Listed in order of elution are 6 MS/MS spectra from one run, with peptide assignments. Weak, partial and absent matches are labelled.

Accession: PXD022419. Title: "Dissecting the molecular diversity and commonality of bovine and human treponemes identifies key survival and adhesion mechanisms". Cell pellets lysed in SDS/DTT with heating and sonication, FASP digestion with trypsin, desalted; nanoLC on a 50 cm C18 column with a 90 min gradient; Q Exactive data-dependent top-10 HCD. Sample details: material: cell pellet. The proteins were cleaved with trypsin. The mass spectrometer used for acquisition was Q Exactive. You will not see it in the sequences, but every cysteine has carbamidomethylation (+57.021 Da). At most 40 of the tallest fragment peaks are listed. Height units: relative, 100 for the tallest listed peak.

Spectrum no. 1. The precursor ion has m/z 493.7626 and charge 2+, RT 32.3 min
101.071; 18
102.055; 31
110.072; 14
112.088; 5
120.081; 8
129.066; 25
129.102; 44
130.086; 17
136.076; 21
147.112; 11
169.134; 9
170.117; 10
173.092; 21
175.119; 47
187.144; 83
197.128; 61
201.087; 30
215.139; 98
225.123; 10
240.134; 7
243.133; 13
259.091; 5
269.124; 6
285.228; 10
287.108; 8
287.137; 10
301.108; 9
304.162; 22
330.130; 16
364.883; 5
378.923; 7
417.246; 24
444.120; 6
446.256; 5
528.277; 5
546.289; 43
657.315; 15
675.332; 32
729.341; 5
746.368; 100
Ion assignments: 102.055 a1; 112.088 imm R-NH3; 175.119 y1; 215.139 a2; 225.123 b2-H2O; 243.133 b2; 287.137 y2-NH3; 304.162 y2; 417.246 y3; 528.277 y4-H2O; 546.289 y4
Potential peptides:
#1 EITPELER [85%]
Molecular formula: C42H71N11O16 | Backbone bonds with an ion: 5 of 7 | Protein: Transcriptional regulator, LytTR family (SAMN04487977_101134, A0A1H8ZZX5)

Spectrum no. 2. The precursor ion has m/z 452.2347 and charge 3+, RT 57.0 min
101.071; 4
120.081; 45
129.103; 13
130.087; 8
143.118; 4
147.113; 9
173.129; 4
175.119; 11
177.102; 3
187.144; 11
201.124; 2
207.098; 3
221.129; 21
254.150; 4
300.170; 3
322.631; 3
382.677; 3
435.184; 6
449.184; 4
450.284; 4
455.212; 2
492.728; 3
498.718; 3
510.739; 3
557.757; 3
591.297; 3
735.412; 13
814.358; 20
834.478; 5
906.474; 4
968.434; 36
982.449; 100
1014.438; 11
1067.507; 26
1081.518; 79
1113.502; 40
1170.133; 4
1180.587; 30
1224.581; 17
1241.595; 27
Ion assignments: none made
Potential peptides: no reliable match

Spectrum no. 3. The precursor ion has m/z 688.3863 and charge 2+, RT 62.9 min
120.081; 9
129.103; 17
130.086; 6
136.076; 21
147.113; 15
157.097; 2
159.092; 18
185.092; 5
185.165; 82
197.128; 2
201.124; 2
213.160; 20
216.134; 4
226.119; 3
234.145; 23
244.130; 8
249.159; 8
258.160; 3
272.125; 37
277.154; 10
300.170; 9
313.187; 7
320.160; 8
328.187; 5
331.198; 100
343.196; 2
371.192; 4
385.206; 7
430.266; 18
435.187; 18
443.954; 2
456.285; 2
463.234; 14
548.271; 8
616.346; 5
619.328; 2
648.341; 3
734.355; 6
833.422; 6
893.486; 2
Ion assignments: none made
Potential peptides: not identified

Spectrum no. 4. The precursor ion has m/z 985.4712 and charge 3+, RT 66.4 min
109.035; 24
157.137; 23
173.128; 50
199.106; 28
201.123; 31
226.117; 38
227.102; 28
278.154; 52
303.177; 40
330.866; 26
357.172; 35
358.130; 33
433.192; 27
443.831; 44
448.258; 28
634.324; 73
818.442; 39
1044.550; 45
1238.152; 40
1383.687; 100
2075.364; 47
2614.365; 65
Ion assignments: 278.154 y2; 358.130 b4; 448.258 y4; 634.324 y6; 818.442 y8; 1383.687 y13
Potential peptides:
#1 AGNDPISEAGCGITVEPENPQAIADGIMK [60%]

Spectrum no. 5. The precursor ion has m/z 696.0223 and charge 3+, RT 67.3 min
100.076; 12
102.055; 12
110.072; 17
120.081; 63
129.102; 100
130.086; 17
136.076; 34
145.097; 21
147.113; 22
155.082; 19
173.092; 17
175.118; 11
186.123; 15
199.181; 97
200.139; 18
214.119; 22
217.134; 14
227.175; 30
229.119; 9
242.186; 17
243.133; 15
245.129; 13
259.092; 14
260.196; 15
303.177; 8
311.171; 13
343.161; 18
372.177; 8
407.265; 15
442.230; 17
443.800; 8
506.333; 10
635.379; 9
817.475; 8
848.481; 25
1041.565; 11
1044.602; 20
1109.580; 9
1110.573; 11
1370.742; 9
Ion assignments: 102.055 imm E; 120.081 imm F; 129.102 y1-H2O; 130.086 y1-NH3; 136.076 imm Y; 145.097 a2; 147.113 y1; 155.082 b2-H2O; 173.092 b2; 343.161 AAEA internal; 817.475 y8; 1109.580 y10; 1110.573 y10 iso1
Potential peptides:
#1 ATADNPFLFYEAAEASLKK [60%]
Likely interfering peptide: IIEELKTVDPVNVEVFLK, 3+, precursor 695.73. Ions: 227.175 b2; 260.196 y2; 407.265 y3; 506.333 y4; 635.379 y5; 1044.602 y9

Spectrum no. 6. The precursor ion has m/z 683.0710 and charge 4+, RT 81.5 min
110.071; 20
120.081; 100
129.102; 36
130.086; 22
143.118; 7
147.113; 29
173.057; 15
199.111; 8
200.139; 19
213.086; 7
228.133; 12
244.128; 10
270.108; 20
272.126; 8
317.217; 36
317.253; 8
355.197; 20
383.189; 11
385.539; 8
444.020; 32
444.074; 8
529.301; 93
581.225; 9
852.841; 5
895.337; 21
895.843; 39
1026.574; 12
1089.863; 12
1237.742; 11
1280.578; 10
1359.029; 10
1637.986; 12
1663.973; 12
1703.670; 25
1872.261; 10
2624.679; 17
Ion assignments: none made
Potential peptides: unassigned